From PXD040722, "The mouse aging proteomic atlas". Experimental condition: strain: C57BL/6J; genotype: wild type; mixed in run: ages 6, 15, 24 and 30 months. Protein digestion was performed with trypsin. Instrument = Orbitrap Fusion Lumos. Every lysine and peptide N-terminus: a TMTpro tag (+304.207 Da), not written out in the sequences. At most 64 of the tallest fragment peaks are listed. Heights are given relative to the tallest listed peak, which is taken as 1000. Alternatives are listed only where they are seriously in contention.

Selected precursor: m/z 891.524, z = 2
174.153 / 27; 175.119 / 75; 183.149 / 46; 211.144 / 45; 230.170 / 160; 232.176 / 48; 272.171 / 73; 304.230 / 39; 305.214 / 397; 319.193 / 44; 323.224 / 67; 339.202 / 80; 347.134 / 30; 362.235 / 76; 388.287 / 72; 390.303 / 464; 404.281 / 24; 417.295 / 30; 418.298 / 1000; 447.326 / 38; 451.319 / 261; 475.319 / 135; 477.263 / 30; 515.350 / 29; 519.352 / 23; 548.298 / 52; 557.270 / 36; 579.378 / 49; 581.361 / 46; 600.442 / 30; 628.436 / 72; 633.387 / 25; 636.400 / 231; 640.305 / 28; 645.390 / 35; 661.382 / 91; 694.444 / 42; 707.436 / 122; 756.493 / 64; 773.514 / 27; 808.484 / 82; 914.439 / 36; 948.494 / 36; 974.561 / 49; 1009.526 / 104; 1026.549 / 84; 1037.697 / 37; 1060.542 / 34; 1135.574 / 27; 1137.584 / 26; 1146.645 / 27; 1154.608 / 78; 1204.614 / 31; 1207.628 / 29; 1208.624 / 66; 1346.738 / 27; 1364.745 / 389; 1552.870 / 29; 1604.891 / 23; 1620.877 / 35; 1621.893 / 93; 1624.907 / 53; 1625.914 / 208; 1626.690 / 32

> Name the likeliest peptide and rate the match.
LPLQW[Dioxidation]TAGQK
Probability correct: 90%

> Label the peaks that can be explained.
b1 (418.30), a1 (390.30), cleaved tag (305.21), y9 (1364.75), y1 (451.32), y3 (636.40), y4 (707.44), y6-NH3 (1009.53), y6 (1026.55), y5 (808.48), PLQ internal (339.20), y7 (1154.61), b3 (628.44), b4 (756.49), b5 (974.56), y2 (579.38), PL-CO internal (183.15), PL internal (211.14), PLQW[Dioxidation] internal (557.27), QW[Dioxidation] internal (347.13), a3 (600.44), b2 (515.35), y9-H2O (1346.74), b7 (1146.65), y7-NH3 (1137.58)

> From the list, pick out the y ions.
y1, y2, y3, y4, y5, y6, y7 and y9.

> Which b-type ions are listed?
b1, b2, b3, b4, b5 and b7.

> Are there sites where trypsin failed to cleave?
No, none.

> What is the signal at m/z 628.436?
The signal at m/z 628.436 is annotated b3: the first 3 residues (LPL), charge 1+.